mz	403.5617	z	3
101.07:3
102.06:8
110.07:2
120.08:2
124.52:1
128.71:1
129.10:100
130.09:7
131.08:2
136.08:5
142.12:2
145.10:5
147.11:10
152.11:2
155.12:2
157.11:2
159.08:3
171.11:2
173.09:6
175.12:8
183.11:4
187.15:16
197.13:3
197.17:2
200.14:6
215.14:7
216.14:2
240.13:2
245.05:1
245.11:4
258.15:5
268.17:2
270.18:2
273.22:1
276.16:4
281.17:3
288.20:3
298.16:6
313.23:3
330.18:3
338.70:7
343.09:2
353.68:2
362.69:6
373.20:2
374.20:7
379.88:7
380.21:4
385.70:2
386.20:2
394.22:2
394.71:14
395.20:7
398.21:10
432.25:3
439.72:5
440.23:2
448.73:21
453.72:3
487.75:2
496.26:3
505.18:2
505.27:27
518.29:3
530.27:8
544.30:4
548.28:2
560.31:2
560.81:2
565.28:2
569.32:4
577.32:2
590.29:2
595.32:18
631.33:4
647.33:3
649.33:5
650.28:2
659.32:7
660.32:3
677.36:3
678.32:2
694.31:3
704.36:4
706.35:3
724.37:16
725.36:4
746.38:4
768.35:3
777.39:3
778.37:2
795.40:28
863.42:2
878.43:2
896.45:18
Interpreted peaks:
* 102.06 = immonium E
* 129.10 = y1-H2O
* 130.09 = y1-NH3
* 136.08 = immonium Y
* 145.10 = int(TA-CO)
* 147.11 = y1
* 173.09 = int(TA)
* 183.11 = b2-NH3
* 187.15 = int(LT-CO)
* 197.13 = int(LT-H2O)
* 200.14 = b2
* 215.14 = int(LT)
* 258.15 = y2-H2O
* 276.16 = y2
* 298.16 = y4++
* 313.23 = b3
* 353.68 = y5-H2O++
* 362.69 = y5++
* 379.88 = y9+++
* 380.21 = b7-H2O++
* 398.21 = y6++
* 432.25 = y3
* 439.72 = y7-H2O++
* 448.73 = y7++
* 496.26 = y8-H2O++
* 505.27 = y8++
* 560.31 = y9-H2O++
* 560.81 = y9-NH3++
* 569.32 = y9++
* 577.32 = y4-H2O
* 595.32 = y4
* 706.35 = y5-H2O
* 724.37 = y5
* 777.39 = y6-H2O
* 778.37 = y6-NH3
* 795.40 = y6
* 878.43 = y7-H2O
* 896.45 = y7
Peptide: AKLTAEYREK
Chance of being right: 99%
Modifications: none
Calculated mass: 1207.6561 Da
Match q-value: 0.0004
Precursor neutral mass: 1207.663 Da

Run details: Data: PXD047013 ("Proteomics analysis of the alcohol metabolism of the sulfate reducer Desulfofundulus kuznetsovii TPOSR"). The sample was prepared from Desulfofundulus sp. TPOSR. The peptides come from proteins digested with trypsin. Instrument = Orbitrap Exploris 480; fragmentation = HCD.